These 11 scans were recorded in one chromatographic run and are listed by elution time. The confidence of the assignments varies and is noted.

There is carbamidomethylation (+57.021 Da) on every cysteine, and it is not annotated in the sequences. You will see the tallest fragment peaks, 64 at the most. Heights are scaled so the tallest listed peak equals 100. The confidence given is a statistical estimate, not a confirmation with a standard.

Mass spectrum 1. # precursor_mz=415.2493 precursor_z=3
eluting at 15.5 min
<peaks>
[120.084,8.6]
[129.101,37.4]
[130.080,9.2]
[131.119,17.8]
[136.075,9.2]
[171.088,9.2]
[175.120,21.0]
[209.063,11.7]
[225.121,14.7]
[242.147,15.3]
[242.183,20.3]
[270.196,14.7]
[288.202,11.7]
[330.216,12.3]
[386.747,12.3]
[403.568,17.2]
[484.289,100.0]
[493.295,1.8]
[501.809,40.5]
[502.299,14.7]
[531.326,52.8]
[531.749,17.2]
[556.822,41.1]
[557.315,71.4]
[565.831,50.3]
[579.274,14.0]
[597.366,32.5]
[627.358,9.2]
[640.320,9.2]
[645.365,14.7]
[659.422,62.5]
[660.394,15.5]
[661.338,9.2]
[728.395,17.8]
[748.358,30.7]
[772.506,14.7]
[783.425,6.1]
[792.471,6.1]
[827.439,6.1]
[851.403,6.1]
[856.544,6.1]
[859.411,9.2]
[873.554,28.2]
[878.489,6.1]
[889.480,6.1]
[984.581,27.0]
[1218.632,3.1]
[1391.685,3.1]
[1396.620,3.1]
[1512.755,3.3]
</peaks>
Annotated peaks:
175.12,y1
288.20,y2
531.33,y4
659.42,y5
330.22,y5++
772.51,y6
873.55,y7
565.83,y9++
270.20,y2-H2O
984.58,y8-H2O
556.82,y9-H2O++
557.32,y9-NH3++
225.12,b2-NH3
Peptide call: LQETIKDKLR (possible); or LQETLKDKLR (possible)
Leucine and isoleucine cannot be told apart here.

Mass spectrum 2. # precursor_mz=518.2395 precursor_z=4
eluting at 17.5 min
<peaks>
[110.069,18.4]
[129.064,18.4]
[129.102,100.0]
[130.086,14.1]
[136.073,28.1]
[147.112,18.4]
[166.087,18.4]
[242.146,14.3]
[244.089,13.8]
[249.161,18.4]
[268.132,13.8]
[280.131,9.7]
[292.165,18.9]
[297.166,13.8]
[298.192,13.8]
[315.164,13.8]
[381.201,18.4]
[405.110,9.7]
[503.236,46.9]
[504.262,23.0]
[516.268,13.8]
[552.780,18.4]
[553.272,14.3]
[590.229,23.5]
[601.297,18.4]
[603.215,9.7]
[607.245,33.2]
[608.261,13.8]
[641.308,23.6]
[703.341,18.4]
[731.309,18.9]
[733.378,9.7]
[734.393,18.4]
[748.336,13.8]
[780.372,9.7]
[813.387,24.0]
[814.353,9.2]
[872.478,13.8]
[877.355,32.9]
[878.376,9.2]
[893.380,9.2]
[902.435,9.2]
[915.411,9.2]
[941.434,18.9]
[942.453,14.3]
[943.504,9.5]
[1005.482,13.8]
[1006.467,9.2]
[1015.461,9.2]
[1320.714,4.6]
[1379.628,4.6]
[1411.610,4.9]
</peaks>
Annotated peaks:
147.11,y1
601.30,y4
748.34,y5
877.36,y6
1005.48,y7
503.24,y7++
641.31,y9++
878.38,y13++
315.16,b3
590.23,b5
129.10,y1-H2O
130.09,y1-NH3
731.31,y5-NH3
136.07,imm. Y
Peptide call: GKECDQALYKEM(+15.99)YYQK (probable)
Bond coverage: 8 of 15

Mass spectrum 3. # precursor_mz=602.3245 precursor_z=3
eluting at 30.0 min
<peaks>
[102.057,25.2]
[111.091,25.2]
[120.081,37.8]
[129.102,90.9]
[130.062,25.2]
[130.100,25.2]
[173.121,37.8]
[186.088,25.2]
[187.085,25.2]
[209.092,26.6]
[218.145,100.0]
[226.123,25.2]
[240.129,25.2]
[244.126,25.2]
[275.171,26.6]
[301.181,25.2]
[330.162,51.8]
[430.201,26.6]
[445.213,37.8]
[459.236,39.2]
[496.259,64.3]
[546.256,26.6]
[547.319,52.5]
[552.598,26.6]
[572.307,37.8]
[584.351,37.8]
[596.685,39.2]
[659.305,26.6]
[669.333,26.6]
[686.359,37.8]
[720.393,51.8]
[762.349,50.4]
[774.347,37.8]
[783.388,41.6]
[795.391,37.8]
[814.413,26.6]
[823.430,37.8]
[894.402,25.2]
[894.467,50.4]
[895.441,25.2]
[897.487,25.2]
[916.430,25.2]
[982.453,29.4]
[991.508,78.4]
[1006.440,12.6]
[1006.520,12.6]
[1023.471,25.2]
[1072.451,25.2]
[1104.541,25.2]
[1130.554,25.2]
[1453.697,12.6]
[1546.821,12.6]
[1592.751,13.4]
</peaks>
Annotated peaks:
547.32,y5
823.43,y7
894.47,y8
991.51,y9
496.26,y9++
459.24,b4
686.36,b6
129.10,y1-H2O
330.16,y3-NH3
669.33,b6-NH3
546.26,int PAEFT
102.06,imm. E
120.08,imm. F
Peptide call: KGCIINKPAEFTVEAK (probable)
Bond coverage: 6 of 15

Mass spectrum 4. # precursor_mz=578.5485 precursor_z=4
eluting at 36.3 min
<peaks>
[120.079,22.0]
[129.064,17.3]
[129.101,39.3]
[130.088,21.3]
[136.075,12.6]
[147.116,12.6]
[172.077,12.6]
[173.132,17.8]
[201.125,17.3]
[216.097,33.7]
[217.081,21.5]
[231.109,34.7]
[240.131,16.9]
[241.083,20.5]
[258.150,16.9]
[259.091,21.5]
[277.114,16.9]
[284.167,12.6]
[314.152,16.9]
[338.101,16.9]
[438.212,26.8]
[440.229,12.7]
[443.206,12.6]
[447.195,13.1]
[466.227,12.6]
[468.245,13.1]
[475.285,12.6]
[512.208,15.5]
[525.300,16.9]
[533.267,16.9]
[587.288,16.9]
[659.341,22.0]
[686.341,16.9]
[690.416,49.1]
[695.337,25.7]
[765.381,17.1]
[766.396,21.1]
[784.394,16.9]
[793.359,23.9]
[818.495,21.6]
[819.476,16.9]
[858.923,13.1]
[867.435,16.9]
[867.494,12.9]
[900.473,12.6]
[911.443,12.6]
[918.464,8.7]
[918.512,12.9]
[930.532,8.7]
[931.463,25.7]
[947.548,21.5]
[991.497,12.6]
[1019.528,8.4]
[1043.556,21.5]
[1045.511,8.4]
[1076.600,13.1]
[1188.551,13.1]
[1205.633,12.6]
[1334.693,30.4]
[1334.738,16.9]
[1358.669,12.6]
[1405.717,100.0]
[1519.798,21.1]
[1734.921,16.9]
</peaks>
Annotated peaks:
475.29,y4
690.42,y6
818.50,y7
947.55,y8
1076.60,y9
1205.63,y10
1334.69,y11
1405.72,y12
867.44,y15++
991.50,y17++
201.13,b2
793.36,b7
129.10,y1-H2O
130.09,y1-NH3
258.15,y2-NH3
930.53,y8-NH3
659.34,y11-NH3++
858.92,y15-NH3++
173.13,a2
120.08,imm. F
Peptide call: ISEFTTNLAEEEEKSKSLQK (confident)
Bond coverage: 12 of 19

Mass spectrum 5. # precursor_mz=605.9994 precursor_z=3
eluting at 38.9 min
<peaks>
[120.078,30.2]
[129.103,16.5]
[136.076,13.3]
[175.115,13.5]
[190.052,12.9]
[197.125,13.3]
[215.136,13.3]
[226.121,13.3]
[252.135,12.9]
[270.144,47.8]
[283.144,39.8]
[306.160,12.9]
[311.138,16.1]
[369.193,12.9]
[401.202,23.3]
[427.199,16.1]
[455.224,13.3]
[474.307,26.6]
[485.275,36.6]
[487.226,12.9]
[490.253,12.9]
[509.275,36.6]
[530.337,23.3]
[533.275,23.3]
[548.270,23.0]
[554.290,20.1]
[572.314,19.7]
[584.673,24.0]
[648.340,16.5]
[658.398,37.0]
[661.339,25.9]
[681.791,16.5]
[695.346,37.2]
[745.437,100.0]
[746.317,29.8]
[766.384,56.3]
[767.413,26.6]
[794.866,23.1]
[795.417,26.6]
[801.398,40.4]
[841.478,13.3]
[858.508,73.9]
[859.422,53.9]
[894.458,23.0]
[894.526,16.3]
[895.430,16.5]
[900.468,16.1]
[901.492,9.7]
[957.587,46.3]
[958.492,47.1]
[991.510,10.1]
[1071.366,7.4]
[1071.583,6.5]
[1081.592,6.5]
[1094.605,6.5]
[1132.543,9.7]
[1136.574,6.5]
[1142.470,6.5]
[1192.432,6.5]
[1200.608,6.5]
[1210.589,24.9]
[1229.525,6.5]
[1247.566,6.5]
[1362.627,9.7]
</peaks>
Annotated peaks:
530.34,y4
658.40,y5
745.44,y6
858.51,y7
957.59,y8
190.05,b1
859.42,b7
958.49,b8
1071.58,b9
841.48,y7-NH3
795.42,b7-CH4SO
1094.61,b10-CH4SO
584.67,precursor-CH4SO+++
Peptide call: (+42.01)-M(+15.99)M(+15.99)GRPVLVLSQNIKR (probable)
Bond coverage: 6 of 14

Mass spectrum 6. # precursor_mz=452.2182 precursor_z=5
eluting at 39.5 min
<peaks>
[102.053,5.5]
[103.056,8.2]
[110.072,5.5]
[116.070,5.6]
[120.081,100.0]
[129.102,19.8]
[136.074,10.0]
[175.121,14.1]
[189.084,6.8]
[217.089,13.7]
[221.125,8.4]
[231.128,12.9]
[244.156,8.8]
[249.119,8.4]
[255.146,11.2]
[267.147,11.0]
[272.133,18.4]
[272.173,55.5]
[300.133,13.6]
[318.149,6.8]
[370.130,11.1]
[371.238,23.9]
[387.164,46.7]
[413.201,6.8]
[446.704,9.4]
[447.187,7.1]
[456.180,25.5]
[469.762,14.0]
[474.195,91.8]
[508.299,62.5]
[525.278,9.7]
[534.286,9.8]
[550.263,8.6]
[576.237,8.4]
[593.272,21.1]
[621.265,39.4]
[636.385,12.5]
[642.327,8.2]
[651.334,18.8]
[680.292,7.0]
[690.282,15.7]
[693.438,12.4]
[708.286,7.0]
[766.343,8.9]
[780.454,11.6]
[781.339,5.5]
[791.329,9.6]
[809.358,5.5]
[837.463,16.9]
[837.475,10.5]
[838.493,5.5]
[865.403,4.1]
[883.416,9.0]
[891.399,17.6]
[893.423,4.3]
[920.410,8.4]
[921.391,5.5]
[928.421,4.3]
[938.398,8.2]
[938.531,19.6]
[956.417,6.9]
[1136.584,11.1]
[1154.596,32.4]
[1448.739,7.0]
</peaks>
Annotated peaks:
175.12,y1
272.17,y2
371.24,y3
508.30,y4
636.39,y5
780.45,y7
837.48,y8
938.53,y9
469.76,y9++
534.29,y10++
1154.60,y11
651.33,y12++
1448.74,y13
272.13,b2
387.16,b3
474.20,b4
621.27,b5
708.29,b6
809.36,b7
956.42,b8
255.15,y2-NH3
525.28,y10-H2O++
1136.58,y11-H2O
642.33,y12-H2O++
370.13,b3-NH3
456.18,b4-H2O
690.28,b6-H2O
791.33,b7-H2O
938.40,b8-H2O
593.27,a5
928.42,a8
110.07,imm. H
120.08,imm. F
Peptide call: RDDSFSTFFSETGSGKHVPR (confident)
Bond coverage: 17 of 19

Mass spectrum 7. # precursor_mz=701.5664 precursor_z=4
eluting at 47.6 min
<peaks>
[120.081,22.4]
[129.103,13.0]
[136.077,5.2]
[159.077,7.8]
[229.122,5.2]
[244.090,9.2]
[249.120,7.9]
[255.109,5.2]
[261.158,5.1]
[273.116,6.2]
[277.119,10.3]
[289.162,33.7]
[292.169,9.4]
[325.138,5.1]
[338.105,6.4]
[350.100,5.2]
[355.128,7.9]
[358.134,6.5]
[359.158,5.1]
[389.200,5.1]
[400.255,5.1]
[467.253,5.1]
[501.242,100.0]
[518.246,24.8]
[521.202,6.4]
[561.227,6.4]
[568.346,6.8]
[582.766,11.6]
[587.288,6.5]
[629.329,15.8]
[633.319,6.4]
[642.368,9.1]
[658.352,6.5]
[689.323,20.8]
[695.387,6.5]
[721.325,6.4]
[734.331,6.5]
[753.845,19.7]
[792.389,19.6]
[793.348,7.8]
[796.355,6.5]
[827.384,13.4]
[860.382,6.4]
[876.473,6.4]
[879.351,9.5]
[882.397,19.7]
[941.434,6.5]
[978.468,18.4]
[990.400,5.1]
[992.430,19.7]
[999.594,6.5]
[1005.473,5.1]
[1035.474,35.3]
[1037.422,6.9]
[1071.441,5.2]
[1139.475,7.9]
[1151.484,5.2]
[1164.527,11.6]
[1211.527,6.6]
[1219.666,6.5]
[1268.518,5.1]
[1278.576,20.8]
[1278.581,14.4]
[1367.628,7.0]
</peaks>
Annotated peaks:
289.16,y3
501.24,y5
629.33,y6
792.39,y7
978.47,y9
1035.47,y10
518.25,y10++
1164.53,y11
582.77,y11++
1278.58,y12
689.32,y13++
753.85,y14++
827.38,y15++
941.43,y17++
1005.47,y18++
796.36,y21+++
882.40,y25+++
159.08,b2
273.12,b4
1037.42,b11
255.11,b4-H2O
261.16,int LF
277.12,int FE
358.13,int NEGG
359.16,int DDK
120.08,imm. F
136.08,imm. Y
Peptide call: GTGGGSFDDKDLFEVNEGGEYKPDGGR (confident)
Bond coverage: 17 of 26

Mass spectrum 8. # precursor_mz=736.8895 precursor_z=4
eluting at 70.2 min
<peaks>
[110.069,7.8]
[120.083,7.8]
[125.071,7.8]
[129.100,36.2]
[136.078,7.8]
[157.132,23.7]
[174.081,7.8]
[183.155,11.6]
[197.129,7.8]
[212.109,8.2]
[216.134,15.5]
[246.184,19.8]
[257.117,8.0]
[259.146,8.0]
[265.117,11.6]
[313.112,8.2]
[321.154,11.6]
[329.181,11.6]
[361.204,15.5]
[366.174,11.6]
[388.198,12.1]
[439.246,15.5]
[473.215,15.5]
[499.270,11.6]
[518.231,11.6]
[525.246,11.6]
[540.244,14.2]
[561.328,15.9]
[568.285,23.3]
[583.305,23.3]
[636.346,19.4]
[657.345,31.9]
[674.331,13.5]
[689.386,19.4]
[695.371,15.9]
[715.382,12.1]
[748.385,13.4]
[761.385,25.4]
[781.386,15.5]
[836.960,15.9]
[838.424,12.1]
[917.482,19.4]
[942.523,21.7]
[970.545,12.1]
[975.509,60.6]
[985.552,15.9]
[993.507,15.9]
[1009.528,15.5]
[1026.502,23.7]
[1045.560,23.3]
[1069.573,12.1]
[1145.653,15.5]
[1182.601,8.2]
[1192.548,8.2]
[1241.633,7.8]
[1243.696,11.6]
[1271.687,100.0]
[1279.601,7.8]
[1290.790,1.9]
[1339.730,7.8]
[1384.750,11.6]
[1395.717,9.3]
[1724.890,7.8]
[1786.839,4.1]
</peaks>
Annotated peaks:
246.18,y2
361.20,y3
561.33,y5
689.39,y7
917.48,y9
1271.69,y12
636.35,y12++
1384.75,y13
657.35,y20+++
695.37,y21+++
748.39,b7
975.51,b9
259.15,b2-NH3
674.33,b6-NH3
366.17,b7-NH3++
329.18,int IGAS
120.08,imm. F
Peptide call: FKGPNFGINPSGGSLSIPEKDIGASIDVK (probable)
Bond coverage: 10 of 28

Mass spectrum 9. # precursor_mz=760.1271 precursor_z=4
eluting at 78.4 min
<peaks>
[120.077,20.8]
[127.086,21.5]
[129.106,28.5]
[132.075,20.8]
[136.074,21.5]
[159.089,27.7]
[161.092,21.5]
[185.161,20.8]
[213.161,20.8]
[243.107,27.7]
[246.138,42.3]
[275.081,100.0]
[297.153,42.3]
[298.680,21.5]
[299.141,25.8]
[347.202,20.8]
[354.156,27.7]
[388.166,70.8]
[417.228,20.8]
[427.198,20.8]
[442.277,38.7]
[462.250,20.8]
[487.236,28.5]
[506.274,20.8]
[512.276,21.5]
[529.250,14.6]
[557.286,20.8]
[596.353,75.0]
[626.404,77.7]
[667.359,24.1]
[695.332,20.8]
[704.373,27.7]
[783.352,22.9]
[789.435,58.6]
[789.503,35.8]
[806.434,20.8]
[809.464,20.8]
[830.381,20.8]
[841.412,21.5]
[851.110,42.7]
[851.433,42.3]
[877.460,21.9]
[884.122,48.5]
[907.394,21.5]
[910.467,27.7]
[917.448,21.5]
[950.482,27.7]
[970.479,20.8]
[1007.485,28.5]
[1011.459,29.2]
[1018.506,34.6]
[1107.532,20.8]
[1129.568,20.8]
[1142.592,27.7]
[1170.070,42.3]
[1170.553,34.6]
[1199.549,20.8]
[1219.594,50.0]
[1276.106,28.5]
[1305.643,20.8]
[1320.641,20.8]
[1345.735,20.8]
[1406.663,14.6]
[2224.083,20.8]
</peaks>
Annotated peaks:
442.28,y4
626.40,y6
1142.59,y10
1305.64,y11
1018.51,y16++
2224.08,y18
1170.07,y19++
1219.59,y20++
851.11,y21+++
884.12,y22+++
275.08,b2
388.17,b3
487.24,b4
417.23,int PYR
136.07,imm. Y
159.09,imm. W
Peptide call: NCIVLVDSTPYRQWYESHYALPLGR (probable)
Bond coverage: 11 of 24

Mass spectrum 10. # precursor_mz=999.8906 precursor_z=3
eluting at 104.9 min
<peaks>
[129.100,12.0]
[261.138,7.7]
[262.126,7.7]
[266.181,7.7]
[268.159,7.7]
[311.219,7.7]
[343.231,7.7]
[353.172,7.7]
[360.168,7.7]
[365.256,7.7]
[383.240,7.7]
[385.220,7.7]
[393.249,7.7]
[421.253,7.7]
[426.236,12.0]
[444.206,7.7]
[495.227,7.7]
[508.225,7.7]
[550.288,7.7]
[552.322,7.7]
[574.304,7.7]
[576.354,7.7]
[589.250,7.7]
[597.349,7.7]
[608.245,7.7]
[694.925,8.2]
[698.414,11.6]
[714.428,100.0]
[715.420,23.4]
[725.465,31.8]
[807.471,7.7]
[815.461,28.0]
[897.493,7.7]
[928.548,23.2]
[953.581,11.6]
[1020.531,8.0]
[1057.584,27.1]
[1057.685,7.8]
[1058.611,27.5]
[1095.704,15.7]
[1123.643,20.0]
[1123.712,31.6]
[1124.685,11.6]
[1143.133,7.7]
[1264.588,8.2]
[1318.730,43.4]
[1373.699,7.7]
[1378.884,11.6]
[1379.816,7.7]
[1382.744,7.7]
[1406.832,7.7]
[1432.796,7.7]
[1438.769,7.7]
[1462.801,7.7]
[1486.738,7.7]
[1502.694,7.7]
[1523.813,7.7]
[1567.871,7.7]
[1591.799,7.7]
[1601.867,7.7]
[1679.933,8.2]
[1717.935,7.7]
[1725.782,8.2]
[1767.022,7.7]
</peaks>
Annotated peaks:
421.25,y3
714.43,y6
815.46,y7
928.55,y8
1057.58,y9
1318.73,y12
1591.80,y14
725.47,b7
1406.83,b14
1679.93,b16
897.49,b18++
266.18,b3-H2O
694.93,b14-H2O++
393.25,int PPVV
Peptide call: AVLATLRPSTLPSVCLGGFEITPPVVFR (probable)
Bond coverage: 9 of 27

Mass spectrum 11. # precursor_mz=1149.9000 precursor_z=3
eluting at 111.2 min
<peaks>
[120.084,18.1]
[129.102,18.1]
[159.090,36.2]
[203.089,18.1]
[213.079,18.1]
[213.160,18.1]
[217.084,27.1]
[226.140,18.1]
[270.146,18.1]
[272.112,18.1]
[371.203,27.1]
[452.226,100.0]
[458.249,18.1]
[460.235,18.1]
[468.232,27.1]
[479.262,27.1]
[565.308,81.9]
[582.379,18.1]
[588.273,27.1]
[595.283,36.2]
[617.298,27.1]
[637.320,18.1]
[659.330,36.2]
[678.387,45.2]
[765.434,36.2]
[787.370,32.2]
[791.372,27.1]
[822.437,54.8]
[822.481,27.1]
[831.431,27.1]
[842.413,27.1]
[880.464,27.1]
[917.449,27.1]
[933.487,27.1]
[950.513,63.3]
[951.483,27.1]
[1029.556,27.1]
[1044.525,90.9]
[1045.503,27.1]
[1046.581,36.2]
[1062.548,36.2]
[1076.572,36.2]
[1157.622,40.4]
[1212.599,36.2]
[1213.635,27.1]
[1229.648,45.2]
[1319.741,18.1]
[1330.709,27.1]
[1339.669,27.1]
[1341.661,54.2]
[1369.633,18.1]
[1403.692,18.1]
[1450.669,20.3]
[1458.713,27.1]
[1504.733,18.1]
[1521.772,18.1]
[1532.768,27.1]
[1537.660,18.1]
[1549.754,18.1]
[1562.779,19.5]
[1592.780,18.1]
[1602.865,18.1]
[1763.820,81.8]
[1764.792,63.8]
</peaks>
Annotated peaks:
452.23,y3
565.31,y4
678.39,y5
765.43,y6
822.44,y7
950.51,y8
1212.60,y10
1341.66,y11
1504.73,y12
1763.82,y15
1044.53,b10
1157.62,b11
933.49,y8-NH3
1045.50,b20-NH3++
Peptide call: KPPTFTDASVIATELLDSGYEFDQGSIIYNR (probable)
Bond coverage: 12 of 30

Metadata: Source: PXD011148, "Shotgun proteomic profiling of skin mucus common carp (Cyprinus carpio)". The sample was obtained from Cyprinus carpio. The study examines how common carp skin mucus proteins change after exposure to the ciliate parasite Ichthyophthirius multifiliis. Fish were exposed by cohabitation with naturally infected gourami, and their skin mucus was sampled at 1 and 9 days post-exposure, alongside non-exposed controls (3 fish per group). Experimental condition: material: skin mucus; treatment: Ichthyophthirius multifiliis exposure by cohabitation; time: 9 days post-exposure; group: exposed 9 days. The peptides come from proteins digested with trypsin. Source instrument: TripleTOF 5600.